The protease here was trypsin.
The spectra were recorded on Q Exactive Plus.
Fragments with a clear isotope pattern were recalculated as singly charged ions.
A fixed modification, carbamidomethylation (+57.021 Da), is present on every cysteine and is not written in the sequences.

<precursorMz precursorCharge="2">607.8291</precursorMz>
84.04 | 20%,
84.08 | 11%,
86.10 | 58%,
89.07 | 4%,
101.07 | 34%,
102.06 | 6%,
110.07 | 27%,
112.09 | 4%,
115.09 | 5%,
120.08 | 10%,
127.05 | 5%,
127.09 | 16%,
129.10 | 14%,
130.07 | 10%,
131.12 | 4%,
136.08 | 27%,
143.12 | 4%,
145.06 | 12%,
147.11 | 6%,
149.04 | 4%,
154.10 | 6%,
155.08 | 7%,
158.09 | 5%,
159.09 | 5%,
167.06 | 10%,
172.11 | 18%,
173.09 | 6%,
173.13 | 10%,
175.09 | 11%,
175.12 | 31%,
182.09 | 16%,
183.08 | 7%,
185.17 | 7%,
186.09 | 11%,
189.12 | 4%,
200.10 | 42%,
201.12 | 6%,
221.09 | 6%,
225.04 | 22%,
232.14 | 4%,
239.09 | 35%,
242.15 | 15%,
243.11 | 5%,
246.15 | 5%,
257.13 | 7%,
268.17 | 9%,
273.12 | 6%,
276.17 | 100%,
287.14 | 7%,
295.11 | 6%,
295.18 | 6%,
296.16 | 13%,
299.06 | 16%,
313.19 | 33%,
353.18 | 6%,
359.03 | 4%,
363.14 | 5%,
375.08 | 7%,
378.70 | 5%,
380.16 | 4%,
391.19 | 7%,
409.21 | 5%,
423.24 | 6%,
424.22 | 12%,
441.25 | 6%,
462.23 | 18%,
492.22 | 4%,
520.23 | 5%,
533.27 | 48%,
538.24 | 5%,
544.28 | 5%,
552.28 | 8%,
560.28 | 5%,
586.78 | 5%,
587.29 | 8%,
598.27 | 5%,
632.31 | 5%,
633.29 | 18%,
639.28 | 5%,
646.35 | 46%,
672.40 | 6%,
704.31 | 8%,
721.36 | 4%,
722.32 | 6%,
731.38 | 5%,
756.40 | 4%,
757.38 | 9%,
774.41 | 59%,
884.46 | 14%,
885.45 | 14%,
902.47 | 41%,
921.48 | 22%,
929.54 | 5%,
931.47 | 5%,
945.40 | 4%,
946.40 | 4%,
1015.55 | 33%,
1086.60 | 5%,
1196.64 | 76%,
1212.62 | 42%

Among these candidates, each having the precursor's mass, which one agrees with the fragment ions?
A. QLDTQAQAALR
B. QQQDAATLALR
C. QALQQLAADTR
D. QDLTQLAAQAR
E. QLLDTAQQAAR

Choice C, QALQQLAADTR. The b and y ion matches total 3 for A, 3 for B, 13 for C, 2 for D and 3 for E.

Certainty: 99%
Explained peaks:
y2 276.17
y7 774.41
L/I immonium 86.10
y5 533.27
y6 646.35
b2 200.10
y8 902.47
a1 101.07
y9 1015.55
b3 313.19
y1 175.12
b9-18 921.48
Q-17 immonium 84.04
a2 172.11
y4 462.23
b2-18 182.09
internal-LQ 242.15
y8-18 884.46
y8-17 885.45
b3-17 296.16
b4-17 424.22
y7-17 757.38
b5-17 552.28
internal-QQ 257.13
y3 391.19
b2-17 183.08
b3-18 295.18
b4 441.25
b4-18 423.24
y1-17 158.09
y7-18^2+ 378.70
y10 1086.60
R-17 immonium 112.09
y7-18 756.40